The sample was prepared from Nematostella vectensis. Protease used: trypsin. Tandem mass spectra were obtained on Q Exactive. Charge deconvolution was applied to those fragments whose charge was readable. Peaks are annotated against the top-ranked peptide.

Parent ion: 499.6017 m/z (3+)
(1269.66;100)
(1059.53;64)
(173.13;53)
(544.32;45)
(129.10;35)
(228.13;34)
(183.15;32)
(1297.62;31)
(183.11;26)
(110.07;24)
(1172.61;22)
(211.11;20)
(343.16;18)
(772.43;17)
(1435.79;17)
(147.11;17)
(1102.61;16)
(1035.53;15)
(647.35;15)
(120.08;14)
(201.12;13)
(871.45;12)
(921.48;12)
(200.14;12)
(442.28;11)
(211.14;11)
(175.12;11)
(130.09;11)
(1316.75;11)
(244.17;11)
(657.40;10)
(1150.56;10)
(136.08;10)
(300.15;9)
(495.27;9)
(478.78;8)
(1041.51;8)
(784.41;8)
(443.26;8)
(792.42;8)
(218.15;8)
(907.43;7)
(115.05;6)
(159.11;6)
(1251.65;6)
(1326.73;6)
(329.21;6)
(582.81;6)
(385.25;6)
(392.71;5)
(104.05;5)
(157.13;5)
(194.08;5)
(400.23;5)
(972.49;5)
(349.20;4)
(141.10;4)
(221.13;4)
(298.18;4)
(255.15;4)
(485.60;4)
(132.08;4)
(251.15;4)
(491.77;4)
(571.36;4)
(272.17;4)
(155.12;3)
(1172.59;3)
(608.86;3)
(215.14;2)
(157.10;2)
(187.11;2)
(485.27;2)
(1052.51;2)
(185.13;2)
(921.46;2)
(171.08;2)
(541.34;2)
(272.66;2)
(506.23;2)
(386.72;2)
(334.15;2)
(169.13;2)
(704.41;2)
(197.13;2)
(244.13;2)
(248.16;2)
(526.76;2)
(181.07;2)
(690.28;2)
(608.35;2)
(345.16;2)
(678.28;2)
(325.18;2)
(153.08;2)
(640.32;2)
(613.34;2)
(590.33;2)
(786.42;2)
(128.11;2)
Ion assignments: 104.05 (Imm-M), 110.07 (Imm-H), 129.10 (y1-H2O), 130.09 (y1-NH3), 147.11 (y1), 200.14 (a2), 201.12 (y2-NH3), 211.11 (b2-NH3), 218.15 (y2), 228.13 (b2), 298.18 (int(PLS)), 325.18 (b3), 392.71 (y7^2), 590.33 (y5), 647.35 (y6), 784.41 (y7), 871.45 (y8), 972.49 (y9), 1041.51 (y10-H2O), 1059.53 (y10), 1172.61 (y11), 1251.65 (y12-H2O), 1269.66 (y12)
Best candidate: LNPLSTSHGLQMAK
Match confidence: secure, 99%
Mods: none
Theoretical neutral mass: 1495.7817 Da
Precursor mass error: +1.0 ppm
Intensity explained: 43%
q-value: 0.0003
From protein: Ras-related C3 botulinum toxin substrate 1 (NEMVEDRAFT_v1g172175, A7SMN7)
Position in protein: 134-147
Neutral mass: 1495.783 Da